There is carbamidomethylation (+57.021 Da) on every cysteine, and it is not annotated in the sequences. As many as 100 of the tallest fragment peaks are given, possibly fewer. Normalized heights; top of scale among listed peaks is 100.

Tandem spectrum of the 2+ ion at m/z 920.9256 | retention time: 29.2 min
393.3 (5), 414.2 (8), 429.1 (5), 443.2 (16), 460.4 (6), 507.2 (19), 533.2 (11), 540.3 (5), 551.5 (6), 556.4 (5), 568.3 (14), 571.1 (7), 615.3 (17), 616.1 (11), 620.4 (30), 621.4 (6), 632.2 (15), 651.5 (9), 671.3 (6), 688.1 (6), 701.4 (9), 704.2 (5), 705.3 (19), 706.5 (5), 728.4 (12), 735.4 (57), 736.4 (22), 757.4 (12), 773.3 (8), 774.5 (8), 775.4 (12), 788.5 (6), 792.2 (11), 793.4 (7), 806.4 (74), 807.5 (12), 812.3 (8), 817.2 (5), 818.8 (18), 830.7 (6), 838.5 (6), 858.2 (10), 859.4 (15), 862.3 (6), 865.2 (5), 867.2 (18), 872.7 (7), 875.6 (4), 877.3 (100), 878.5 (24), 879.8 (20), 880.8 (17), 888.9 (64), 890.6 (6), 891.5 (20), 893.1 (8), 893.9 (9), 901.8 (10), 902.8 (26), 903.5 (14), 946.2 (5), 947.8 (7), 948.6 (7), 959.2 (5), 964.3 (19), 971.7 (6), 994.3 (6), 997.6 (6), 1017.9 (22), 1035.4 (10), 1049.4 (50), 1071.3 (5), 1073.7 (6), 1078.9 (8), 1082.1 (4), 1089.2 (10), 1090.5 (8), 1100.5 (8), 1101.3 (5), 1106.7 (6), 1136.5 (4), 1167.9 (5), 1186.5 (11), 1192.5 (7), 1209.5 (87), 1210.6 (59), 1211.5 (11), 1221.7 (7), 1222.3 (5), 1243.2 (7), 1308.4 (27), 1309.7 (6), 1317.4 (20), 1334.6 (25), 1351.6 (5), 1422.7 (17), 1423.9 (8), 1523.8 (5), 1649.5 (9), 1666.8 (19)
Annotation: y_3 +M(ox)AR (393.3), y_4 +N (507.2), y_5 +I (620.4), y_6 +D (735.4), y_7 +A (806.4), y_8 +A (877.3), y_10 +TA (1049.4), y_11 +C (1209.5), y_12 +V (1308.4), y_13 +N (1422.7), y_14 +T (1523.8), y_15(2+) +L (818.8), b_5 (533.2), b_6 +V (632.2), b_7 +C (792.2), b_9 +TA (964.3), b_10 +A (1035.4), b_11 +A (1106.7), b_12 +D (1221.7), b_13 +I (1334.6), b_16 +NM(ox)A (1666.8), y_8-H2O (859.4), y_11-NH3 (1192.5), b_6-NH3 (615.3), b_7-NH3 (775.4), b_13-NH3 (1317.4), y_5 iso1 (621.4), y_6 iso1 (736.4), b_7 iso1 (793.4), y_7 iso1 (807.5), y_11 iso1 (1210.6), y_13 iso1 (1423.9)
Plausible peptides: {"GM(ox)LTNVCTAAADINM(ox)AR": 0.99}
Modifications: oxidation on M2 and oxidation on M15; Calculated monoisotopic mass: 1839.8277 Da; Error: +4.8 ppm; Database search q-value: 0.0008; Protein match: Glycerol-3-phosphate dehydrogenase [NAD(+)], glycosomal (GPD, P90593); Species: Trypanosoma brucei; Precursor neutral mass: 1839.837 Da

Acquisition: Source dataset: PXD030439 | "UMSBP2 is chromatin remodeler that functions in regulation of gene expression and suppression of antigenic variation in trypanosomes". Sample: Trypanosoma brucei. Experimental condition: material: cell lysate; treatment: affinity pull-down with TbUMSBP2 bait; extract: high-salt eluate, SDS-PAGE gel band, tryptic digest. Protein cleavage by trypsin. Instrument = LTQ Orbitrap; fragmentation = CID. Fragments were measured at unit resolution, so match them within 0.5 m/z.